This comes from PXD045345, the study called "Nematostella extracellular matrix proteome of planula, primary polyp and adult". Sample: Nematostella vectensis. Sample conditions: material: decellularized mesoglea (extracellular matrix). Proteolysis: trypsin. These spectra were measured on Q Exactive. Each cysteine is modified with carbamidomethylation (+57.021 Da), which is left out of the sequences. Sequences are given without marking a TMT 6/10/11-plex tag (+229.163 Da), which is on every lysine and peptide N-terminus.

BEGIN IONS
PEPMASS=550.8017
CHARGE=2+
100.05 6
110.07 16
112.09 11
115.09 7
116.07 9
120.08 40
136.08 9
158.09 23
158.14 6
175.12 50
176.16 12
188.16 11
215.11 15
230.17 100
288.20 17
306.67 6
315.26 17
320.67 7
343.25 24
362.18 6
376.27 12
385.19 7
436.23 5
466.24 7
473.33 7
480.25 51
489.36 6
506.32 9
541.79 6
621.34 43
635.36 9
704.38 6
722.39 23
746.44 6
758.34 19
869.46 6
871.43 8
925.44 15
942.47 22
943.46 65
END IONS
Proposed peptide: LYEFGSR [secure]
Elemental formula: C48[13C]4H78N11[15N]O14
Calculated monoisotopic mass: 1099.5865 Da
Share of listed intensity explained: 45%
Bonds covered: 4 of 6
Precursor neutral mass: 1099.589 Da
Order taken from the database: F4-S6
Identified fragments: y1 at 175.12, y4 at 466.24, y6 at 758.34, b1 at 343.25, b2 at 506.32, b3 at 635.36, y1-17 at 158.09, a1 at 315.26, precursor-18^2 at 541.79, Imm-R-17 at 112.09, Imm-F at 120.08, Imm-Y at 136.08, intact tag at 230.17